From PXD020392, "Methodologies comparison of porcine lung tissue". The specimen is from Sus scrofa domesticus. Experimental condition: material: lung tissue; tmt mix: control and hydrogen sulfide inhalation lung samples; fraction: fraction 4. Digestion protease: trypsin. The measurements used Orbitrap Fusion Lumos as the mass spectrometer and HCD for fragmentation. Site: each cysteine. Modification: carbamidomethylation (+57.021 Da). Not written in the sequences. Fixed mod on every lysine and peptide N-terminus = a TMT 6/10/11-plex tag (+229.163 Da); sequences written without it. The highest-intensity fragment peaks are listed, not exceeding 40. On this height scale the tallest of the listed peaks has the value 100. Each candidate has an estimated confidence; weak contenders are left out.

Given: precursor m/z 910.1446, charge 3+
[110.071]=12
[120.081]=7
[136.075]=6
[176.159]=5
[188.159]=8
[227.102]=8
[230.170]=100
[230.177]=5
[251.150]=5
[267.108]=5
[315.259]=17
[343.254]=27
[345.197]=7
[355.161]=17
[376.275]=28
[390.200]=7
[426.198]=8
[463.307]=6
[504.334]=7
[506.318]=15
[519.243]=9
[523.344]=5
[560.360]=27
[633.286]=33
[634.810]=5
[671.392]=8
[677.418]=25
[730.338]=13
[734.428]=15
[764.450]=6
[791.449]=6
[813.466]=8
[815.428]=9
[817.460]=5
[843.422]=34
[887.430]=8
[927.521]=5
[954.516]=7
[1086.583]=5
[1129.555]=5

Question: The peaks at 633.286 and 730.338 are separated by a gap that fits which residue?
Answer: Gap: 97.052 | Match: proline (P) | Residue mass: 97.053

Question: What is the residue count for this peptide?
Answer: Its length is 19 residues.

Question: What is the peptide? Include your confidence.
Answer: CENPLPEQAFFVLHEQPSK (prob. 99%)

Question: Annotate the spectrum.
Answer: 110.071 = Imm-H, 120.081 = Imm-F, 230.170 = intact tag, 355.161 = internal-PEQ, 376.275 = y1, 390.200 = b1, 426.198 = internal-PEQA, 463.307 = y2, 519.243 = b2, 560.360 = y3, 633.286 = b3, 671.392 = y4-NH3, 730.338 = b4, 815.428 = a5, 817.460 = y5, 843.422 = b5, 954.516 = y6

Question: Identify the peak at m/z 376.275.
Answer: The signal at m/z 376.275 corresponds to y1, namely the last residue (K), charge 1+.

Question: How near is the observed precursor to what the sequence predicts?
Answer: A theoretical m/z of 910.1438 puts the error at +0.9 ppm.